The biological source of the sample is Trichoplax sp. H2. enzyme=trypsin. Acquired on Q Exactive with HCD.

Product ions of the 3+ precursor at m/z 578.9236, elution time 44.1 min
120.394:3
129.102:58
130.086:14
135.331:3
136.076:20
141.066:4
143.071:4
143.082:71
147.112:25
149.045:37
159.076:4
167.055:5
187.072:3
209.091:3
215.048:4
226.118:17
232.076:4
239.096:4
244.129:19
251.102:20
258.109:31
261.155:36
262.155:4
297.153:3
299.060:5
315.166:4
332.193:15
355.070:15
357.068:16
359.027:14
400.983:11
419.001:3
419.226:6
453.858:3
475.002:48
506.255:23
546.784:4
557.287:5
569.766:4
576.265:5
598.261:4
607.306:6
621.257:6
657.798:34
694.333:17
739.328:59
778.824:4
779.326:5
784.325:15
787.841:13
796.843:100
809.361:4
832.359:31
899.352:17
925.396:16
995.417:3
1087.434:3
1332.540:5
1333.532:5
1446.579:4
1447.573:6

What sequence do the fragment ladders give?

The 3+ precursor at m/z 578.9236 corresponds to a neutral mass of 1733.749 Da.

Take water plus a proton (19.018) as the start and read the y series from the C-terminus:
y1 147.112: +128.094 = K
y2 261.155: +114.043 = N
y3 332.193: +71.038 = A
y4 419.226: +87.033 = S
y5 506.255: +87.029 = S
y6 607.306: +101.051 = T
y7 694.333: +87.027 = S
y8 809.361: +115.028 = D
y10 995.417: +186.056 = a mass that would fit A + D, or E + G
MH+ minus the last y ion: 739.34 = an unresolved gap

For the b series, read from the N-terminus and start from a proton (1.007):
b2 143.082: +142.075 = possibly A + A
b3 258.109: +115.027 = D

Between the cleavages of b 258.109 and y 995.417, by the precursor mass: 482.24 = an unresolved gap

Together the steps give [142.075]D[482.24][186.056]DSTSSANK, with each open stretch written as its mass.

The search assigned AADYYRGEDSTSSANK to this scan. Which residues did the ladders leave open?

142.075: AA, 142.074 by calculation
482.24: YYR, 482.228 by calculation
186.056: GE, 186.064 by calculation
The peptide's calculated mass is 1733.749 Da.

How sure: 0.99
Assigned peaks: {"129.102": "y(1)-H2O", "130.086": "y(1)-NH3", "136.076": "imm Y", "141.066": "int SA-H2O", "143.082": "b(2)", "147.112": "y(1)", "159.076": "int SA", "187.072": "int AD", "244.129": "y(2)-NH3", "258.109": "b(3)", "261.155": "y(2)", "315.166": "y(3)-NH3", "332.193": "y(3)", "419.226": "y(4)", "506.255": "y(5)", "576.265": "y(11)++", "598.261": "int DYYR", "607.306": "y(6)", "657.798": "y(12)++", "694.333": "y(7)", "739.328": "y(13)++", "787.841": "y(14)-H2O++", "796.843": "y(14)++", "809.361": "y(8)", "832.359": "y(15)++", "995.417": "y(10)"}